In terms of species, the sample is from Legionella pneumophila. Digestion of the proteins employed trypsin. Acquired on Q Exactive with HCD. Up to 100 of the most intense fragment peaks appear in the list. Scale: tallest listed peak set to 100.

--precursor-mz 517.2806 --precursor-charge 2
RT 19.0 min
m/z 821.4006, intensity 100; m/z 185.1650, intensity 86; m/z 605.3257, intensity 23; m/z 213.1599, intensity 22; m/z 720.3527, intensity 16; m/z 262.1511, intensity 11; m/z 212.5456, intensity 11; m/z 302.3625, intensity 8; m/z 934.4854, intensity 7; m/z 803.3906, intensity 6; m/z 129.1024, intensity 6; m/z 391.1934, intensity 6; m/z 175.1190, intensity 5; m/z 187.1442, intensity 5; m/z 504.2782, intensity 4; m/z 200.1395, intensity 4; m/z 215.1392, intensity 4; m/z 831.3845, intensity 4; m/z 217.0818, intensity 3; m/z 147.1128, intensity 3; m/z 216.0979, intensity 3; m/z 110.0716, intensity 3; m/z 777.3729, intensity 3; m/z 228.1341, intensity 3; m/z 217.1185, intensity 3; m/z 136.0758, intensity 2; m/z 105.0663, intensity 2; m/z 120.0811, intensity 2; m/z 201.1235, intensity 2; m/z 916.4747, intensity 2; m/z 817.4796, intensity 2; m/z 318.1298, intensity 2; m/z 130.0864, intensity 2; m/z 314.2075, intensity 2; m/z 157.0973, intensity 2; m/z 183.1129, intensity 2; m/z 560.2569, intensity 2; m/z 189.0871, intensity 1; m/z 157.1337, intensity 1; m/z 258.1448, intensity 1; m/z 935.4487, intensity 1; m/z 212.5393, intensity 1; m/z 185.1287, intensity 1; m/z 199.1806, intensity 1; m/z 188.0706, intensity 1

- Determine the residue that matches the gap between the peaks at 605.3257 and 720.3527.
  Difference 115.0270, in line with aspartate (D) (residue mass 115.0269).

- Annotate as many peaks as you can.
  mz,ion
175.1190,y1
262.1511,y2
391.1934,y3
504.2782,y4
605.3257,y5
720.3527,y6
821.4006,y7
934.4854,y8
213.1599,b2
314.2075,b3
803.3906,y7-H2O
916.4747,y8-H2O
185.1650,a2
187.1442,internal-IT-CO
189.0871,internal-TD-CO
215.1392,internal-IT
217.0818,internal-TD
318.1298,internal-TDT

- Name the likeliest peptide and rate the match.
  VITDTLESR (99%)